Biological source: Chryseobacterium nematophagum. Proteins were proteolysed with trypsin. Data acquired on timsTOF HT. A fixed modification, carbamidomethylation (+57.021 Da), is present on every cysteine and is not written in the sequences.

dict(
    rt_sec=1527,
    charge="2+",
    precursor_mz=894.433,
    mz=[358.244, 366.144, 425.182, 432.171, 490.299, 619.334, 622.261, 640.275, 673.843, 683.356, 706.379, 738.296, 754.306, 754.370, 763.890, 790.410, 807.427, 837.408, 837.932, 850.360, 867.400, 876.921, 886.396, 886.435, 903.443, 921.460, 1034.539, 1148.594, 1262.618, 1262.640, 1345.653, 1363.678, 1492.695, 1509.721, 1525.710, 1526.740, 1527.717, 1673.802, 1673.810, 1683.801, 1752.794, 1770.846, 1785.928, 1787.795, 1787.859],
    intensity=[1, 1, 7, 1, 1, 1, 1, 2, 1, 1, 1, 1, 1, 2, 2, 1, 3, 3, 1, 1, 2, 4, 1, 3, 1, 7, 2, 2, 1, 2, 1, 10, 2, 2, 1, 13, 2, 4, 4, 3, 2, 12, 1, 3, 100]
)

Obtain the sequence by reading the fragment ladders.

Given a precursor m/z of 894.433 and a charge of 2+, the neutral mass equals 1786.851 Da.

With water plus a proton (19.018) as the starting point, the y ladder from the C-terminus reads:
y(n) 490.299: +471.281 = residues not identified by this step
y(n) 619.334: +129.035 = E
y(n) 706.379: +87.045 = S
y(n) 807.427: +101.048 = T
y(n) 921.460: +114.033 = N
y(n) 1034.539: +113.079 = L/I
y(n) 1148.594: +114.055 = N
y(n) 1262.640: +114.046 = N
y(n) 1363.678: +101.038 = T
y(n) 1526.740: +163.062 = Y
y(n) 1673.810: +147.070 = F
Between the last y ion and the whole peptide (MH+): 114.05 = N

b series, read from the N-terminus, beginning at a proton (1.007):
b(n) 425.182: +424.175 = residues not identified by this step
b(n) 640.275: +215.093 = possibly N + T, or Q + S
b(n) 754.306: +114.031 = N
b(n) 867.400: +113.094 = L/I

These steps get as far as NFYTNNLNTSE<471.281>, leaving the gaps open. L stands for leucine or isoleucine, which have the same mass.

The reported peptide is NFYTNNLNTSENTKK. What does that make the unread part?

Gap 471.281 -> NTKK (471.281)
Peptide mass: 1786.849 Da (calculated).

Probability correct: 99%
Fragment annotation:
y4	490.299
y5	619.334
y6	706.379
y7	807.427
y8	921.460
y9	1034.539
y10	1148.594
y11	1262.640
y12	1363.678
y13	1526.740
y13^2	763.890
y14	1673.810
y14^2	837.408
b3	425.182
b5	640.275
b6	754.306
b7	867.400
y3-18	358.244
y7-17	790.410
y8-18	903.443
y12-18	1345.653
y12-17^2	673.843
y13-17	1509.721
b5-18	622.261
b7-17	850.360
precursor	1787.859
int NTSE	432.171